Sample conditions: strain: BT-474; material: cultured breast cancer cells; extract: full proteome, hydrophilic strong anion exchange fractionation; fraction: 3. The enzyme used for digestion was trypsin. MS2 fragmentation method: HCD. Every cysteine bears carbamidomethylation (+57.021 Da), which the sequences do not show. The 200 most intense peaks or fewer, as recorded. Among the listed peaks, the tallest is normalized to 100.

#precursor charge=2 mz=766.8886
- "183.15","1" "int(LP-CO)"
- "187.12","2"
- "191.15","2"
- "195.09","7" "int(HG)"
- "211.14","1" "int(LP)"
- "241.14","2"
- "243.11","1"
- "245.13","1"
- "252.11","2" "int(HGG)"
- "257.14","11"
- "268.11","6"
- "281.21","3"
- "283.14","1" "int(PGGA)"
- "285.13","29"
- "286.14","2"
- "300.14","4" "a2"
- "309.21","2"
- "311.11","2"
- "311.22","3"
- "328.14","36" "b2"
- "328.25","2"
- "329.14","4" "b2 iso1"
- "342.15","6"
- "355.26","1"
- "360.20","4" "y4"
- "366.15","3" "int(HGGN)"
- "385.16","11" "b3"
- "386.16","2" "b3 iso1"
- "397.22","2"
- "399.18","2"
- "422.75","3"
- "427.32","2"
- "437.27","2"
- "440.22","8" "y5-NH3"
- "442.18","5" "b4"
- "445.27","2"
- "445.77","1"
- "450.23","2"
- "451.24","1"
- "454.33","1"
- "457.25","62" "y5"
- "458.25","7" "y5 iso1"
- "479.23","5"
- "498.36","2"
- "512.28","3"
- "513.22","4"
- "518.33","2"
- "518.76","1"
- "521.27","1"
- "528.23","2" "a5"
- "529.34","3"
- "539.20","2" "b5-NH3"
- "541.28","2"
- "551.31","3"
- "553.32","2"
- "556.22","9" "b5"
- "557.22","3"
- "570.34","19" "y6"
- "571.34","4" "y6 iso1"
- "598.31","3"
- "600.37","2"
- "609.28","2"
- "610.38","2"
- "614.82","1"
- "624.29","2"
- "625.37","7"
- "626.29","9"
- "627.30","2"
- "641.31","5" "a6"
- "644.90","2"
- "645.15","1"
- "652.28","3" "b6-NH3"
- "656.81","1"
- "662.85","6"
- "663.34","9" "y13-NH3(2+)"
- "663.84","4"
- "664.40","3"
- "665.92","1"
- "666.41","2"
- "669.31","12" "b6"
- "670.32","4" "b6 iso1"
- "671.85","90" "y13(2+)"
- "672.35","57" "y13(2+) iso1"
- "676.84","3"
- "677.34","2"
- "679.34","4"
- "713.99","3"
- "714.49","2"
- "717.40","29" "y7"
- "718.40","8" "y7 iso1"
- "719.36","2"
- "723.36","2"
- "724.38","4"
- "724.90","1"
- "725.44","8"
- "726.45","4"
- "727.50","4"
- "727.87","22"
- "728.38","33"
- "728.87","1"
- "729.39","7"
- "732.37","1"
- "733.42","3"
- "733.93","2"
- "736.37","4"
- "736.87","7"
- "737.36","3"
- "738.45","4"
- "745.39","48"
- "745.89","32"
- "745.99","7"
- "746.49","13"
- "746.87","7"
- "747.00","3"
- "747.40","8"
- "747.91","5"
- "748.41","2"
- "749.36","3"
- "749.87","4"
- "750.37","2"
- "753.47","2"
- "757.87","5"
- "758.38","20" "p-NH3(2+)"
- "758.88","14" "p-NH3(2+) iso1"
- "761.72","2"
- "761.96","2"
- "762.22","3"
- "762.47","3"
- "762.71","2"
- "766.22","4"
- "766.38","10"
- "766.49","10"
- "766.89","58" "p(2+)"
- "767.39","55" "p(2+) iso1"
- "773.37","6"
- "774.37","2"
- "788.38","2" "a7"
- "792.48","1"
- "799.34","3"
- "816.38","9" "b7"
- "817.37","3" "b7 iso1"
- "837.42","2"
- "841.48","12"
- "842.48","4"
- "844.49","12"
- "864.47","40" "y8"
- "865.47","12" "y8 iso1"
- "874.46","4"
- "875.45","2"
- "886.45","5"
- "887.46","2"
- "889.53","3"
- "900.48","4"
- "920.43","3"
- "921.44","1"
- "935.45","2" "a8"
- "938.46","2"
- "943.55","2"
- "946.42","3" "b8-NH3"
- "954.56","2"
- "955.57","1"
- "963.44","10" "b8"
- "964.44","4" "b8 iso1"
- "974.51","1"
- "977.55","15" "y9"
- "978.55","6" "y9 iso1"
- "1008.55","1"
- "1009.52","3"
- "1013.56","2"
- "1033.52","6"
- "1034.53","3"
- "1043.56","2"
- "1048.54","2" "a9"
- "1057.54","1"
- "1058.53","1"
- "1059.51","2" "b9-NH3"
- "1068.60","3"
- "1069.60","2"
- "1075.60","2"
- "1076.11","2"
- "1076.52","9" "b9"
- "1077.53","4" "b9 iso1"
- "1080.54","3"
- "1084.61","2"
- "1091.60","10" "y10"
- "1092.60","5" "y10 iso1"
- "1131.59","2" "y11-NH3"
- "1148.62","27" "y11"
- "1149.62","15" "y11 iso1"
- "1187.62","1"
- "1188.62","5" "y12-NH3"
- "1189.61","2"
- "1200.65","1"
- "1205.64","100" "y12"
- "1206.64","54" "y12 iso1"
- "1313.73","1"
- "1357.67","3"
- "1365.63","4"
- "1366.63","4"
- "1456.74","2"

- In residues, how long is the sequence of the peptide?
  14 residues in total.

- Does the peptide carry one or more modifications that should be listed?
  Yes, as follows: carbamylation on the N-terminus.

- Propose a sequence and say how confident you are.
  (carb)-FHGGNLFFLPGGAR
Posterior probability: 99%
Next best: none

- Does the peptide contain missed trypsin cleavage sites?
  Missed sites: 0.